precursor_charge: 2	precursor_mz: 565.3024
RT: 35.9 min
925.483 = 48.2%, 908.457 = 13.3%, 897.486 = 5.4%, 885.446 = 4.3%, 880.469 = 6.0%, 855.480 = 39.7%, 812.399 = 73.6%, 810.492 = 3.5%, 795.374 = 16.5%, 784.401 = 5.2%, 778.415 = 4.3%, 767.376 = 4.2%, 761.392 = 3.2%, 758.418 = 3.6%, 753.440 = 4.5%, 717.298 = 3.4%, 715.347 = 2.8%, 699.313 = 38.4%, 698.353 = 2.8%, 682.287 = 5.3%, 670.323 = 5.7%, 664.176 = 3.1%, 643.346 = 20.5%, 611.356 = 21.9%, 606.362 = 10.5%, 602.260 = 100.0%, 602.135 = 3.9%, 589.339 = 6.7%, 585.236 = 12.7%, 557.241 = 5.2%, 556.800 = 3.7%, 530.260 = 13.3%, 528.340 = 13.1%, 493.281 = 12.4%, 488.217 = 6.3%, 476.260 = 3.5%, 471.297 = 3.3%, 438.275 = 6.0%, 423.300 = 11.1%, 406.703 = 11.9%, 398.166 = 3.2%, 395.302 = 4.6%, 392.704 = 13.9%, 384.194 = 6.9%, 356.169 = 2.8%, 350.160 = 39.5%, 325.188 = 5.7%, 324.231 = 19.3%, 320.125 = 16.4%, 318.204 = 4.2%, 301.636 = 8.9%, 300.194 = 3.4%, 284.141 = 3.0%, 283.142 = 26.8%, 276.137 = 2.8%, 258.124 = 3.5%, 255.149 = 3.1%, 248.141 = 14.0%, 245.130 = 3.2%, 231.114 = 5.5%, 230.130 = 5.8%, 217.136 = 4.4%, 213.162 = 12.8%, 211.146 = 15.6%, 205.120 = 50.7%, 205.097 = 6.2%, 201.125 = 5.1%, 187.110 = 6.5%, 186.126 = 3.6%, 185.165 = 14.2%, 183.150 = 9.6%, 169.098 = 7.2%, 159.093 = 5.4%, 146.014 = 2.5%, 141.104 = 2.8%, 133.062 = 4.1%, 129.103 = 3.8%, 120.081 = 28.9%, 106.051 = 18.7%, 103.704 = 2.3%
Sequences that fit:
1. FGDPANPLLVS (0.99)
Chemical formula: C52H80N12O16 | Calculated monoisotopic mass: 1128.5815 Da | Precursor error: +7.7 ppm | Backbone bonds with an ion: 8 of 10 | Protein match: Pyruvate, phosphate dikinase (SAMN02745219_00017, A0A1M6A5N3) | Protein positions: 82-92 | Measured neutral mass: 1128.590 Da | Peptide ends: one end was not made by the enzyme | Order not fixed by the main ion series: F1-G2, P4-A5
Matched peaks:
- 106.05: y(1)+
- 120.08: F immonium
- 141.10: PA-CO internal
- 169.10: PA internal
- 183.15: PL-CO internal
- 185.17: LV-CO internal
- 187.11: y(2)-H2O+
- 205.10: b(2)+
- 205.12: y(2)+
- 211.15: PL internal
- 213.16: LV internal
- 283.14: PAN internal
- 300.19: y(3)-H2O+
- 318.20: y(3)+
- 320.13: b(3)+
- 324.23: PLL internal
- 325.19: NPL internal
- 398.17: DPAN internal
- 423.30: PLLV internal
- 438.28: NPLL internal
- 488.22: b(5)+
- 493.28: PANPL internal
- 528.34: y(5)+
- 585.24: b(6)-NH3+
- 602.26: b(6)+
- 606.36: PANPLL internal
- 682.29: b(7)-NH3+
- 699.31: b(7)+
- 784.40: a(8)+
- 795.37: b(8)-NH3+
- 812.40: b(8)+
- 897.49: a(9)+
- 908.46: b(9)-NH3+
- 925.48: b(9)+

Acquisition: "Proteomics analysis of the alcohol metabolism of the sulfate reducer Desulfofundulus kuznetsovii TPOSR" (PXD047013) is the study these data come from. The material is from Desulfofundulus sp. TPOSR. Experimental condition: strain: TPOSR (DSM 110707); genome: GCF_011393055.1; material: cells; time: mid-exponential phase. Digestion enzyme: trypsin. MS2 spectra: HCD, acquired on Orbitrap Exploris 480.